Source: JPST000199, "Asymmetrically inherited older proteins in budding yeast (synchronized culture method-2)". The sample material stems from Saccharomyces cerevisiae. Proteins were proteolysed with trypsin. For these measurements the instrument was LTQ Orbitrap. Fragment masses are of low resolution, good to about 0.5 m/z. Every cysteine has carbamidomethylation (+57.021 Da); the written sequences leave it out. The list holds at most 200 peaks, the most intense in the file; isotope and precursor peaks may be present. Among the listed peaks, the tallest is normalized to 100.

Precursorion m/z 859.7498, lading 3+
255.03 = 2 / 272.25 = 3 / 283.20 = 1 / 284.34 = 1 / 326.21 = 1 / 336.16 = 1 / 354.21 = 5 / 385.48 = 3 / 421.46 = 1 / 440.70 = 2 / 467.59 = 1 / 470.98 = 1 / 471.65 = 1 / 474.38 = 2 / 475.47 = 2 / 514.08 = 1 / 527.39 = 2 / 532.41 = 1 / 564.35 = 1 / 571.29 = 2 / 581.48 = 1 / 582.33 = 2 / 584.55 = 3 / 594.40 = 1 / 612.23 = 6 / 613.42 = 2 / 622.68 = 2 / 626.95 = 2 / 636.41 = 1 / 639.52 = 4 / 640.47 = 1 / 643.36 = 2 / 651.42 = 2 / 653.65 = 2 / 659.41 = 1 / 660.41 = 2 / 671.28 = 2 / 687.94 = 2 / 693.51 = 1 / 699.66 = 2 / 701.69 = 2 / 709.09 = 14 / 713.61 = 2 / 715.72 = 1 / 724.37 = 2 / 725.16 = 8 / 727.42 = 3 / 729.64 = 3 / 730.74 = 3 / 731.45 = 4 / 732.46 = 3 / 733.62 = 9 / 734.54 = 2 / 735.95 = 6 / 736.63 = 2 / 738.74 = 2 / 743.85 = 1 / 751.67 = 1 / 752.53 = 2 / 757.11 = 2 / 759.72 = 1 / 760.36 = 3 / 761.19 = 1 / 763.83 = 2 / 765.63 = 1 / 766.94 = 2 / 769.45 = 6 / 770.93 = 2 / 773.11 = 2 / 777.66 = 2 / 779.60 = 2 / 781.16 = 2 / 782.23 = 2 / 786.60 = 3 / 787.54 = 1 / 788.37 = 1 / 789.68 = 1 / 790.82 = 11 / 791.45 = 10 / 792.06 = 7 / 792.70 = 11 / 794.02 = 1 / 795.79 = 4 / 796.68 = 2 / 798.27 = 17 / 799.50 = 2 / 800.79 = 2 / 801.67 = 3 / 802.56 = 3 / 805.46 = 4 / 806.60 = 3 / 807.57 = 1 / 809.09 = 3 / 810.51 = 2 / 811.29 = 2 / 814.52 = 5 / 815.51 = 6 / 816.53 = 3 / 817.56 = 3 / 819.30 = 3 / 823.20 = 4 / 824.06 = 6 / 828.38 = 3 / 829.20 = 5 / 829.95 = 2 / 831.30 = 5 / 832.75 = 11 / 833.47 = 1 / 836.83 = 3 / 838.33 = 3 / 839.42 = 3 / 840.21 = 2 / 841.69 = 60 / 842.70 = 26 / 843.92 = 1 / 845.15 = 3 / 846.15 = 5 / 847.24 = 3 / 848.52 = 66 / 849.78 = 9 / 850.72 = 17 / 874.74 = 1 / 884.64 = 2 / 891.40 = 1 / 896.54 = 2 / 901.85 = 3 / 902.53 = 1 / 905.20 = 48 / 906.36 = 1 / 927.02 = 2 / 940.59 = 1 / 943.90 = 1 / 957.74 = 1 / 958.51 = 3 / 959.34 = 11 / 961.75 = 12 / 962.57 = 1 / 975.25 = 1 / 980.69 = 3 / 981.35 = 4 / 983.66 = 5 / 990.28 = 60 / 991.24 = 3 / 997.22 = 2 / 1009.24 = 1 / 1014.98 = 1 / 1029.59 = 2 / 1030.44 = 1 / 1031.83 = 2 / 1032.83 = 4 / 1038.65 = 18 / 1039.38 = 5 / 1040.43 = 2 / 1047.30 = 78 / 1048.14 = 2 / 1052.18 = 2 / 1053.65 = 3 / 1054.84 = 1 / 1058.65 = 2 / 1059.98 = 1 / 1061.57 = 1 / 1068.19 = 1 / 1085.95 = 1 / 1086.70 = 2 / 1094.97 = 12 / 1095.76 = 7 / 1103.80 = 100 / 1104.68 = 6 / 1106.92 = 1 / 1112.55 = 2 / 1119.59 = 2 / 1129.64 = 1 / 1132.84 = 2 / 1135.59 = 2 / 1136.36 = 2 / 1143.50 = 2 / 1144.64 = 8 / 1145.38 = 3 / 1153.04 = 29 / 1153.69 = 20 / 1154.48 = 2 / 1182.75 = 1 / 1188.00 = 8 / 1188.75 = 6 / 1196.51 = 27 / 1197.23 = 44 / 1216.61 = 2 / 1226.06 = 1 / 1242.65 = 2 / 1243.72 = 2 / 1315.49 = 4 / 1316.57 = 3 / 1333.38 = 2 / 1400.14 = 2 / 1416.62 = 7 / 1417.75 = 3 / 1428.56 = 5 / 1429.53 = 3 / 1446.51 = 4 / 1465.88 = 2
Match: GQSVLNGLLDDCHDLVNDLSHQK
Probability correct: 99%
Modifications: only the fixed ones | Formula: C107H173N33O39S | Theoretical neutral mass: 2576.2289 Da | Backbone bonds with an ion: 14 of 22 | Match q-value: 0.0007 | From protein: Cu(2+) suppressing and bleomycin sensitive protein 1 (CUB1, Q08977) | Protein positions: 313-335 | Species: Saccharomyces cerevisiae | Precursor neutral mass: 2576.228 Da
Peak annotations:
mz,ion
1103.80,y19²⁺
1047.30,y18²⁺
848.52,y14²⁺
841.69,y7
990.28,y17²⁺
905.20,y15²⁺
1153.04,y20²⁺
1196.51,y21²⁺
842.70,y7 iso1
798.27,y21³⁺
961.75,y16²⁺
1094.97,y19-NH3²⁺ or y19-H2O²⁺
790.82,y13²⁺
733.62,y12²⁺
1188.00,y21-H2O²⁺ or y21-NH3²⁺
769.45,b8
612.23,y5
354.21,b4-H2O
727.42,y6
1053.65,y9
613.42,y5 iso1
1054.84,y9 iso1